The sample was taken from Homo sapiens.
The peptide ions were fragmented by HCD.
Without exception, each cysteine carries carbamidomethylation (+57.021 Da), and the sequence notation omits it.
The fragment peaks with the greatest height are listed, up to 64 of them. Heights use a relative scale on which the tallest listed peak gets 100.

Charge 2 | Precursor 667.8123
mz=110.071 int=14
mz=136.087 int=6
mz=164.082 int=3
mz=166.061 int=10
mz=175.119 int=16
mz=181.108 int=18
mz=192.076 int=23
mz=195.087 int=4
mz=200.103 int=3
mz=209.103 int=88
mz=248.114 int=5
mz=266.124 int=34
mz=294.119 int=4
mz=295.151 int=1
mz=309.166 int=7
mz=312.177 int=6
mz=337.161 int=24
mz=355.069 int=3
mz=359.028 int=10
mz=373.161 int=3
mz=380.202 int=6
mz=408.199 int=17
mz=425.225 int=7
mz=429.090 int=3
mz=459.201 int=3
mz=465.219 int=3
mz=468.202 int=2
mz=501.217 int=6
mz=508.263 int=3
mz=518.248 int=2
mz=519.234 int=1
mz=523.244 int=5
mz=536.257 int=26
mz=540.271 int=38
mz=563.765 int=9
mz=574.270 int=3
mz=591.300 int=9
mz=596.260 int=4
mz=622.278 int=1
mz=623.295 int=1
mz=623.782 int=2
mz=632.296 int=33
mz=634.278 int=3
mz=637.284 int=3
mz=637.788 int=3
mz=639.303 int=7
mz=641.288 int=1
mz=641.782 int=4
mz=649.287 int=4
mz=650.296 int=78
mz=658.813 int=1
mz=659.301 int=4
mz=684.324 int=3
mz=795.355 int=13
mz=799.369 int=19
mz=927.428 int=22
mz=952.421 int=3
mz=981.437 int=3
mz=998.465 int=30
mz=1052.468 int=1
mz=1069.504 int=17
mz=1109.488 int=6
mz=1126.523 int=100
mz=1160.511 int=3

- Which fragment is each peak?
  175.12 y1 +R
312.18 y2 +H
540.27 y4 +PM
799.37 y6 +MQ
927.43 y7 +Q
998.47 y8 +A
1069.50 y9 +A
1126.52 y10 +G
563.77 y10^2
632.30 y11^2 +H
209.10 b2 +AH
266.12 b3 +G
337.16 b4 +A
408.20 b5 +A
536.26 b6 +Q
795.36 b8 +MQ
1160.51 b11 +PMH
295.15 y2-17
523.24 y4-17
981.44 y8-17
1052.47 y9-17
1109.49 y10-17
623.78 y11-17^2
248.11 b3-18
518.25 b6-18
519.23 b6-17
649.29 b7-18
181.11 a2
309.17 a4
380.20 a5
508.26 a6
658.81 parent-18^2
659.30 parent-17^2
195.09 HG internal
200.10 AQ internal
459.20 AQMQ internal
110.07 Imm-H

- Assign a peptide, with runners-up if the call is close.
  AHGAAQMQPMHR
Assignment confidence: 99%

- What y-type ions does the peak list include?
  y1, y2, y4, y6, y7, y8, y9, y10 and y11.

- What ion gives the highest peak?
  You are looking at y10 at m/z 1126.523, which corresponds to the last 10 residues (GAAQMQPMHR), charge 1+.